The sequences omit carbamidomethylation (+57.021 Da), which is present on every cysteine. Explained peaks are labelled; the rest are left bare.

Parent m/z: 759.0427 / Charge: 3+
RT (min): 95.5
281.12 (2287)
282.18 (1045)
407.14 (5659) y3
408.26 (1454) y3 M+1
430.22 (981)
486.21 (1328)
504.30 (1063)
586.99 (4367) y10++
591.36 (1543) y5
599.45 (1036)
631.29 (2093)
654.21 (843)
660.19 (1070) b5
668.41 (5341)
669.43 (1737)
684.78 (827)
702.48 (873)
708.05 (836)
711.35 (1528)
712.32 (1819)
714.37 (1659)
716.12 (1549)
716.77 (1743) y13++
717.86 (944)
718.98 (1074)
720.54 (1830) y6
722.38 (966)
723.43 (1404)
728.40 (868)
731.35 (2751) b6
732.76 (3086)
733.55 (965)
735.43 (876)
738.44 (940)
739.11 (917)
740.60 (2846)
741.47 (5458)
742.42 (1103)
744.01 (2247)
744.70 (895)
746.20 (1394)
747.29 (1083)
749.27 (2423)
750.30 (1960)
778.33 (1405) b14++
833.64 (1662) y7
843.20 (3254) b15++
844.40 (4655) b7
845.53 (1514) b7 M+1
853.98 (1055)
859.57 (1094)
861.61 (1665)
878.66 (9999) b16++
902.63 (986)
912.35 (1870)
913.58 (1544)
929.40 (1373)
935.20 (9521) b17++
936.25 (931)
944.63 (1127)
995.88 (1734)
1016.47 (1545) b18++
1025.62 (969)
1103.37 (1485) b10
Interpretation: SPW[+31.9898]EQAIGSDPELLEALYPK - less likely, 35%

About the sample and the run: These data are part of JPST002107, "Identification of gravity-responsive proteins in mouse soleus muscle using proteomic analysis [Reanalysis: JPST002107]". Organism: Mus musculus. Recorded for this sample: strain: C57BL/6J; material: soleus muscle; treatment: hypergravity. Cleavage enzyme: trypsin. Mass spectrometer used: LTQ Orbitrap Elite. Low-resolution MS/MS; allow 0.5 m/z on fragment masses.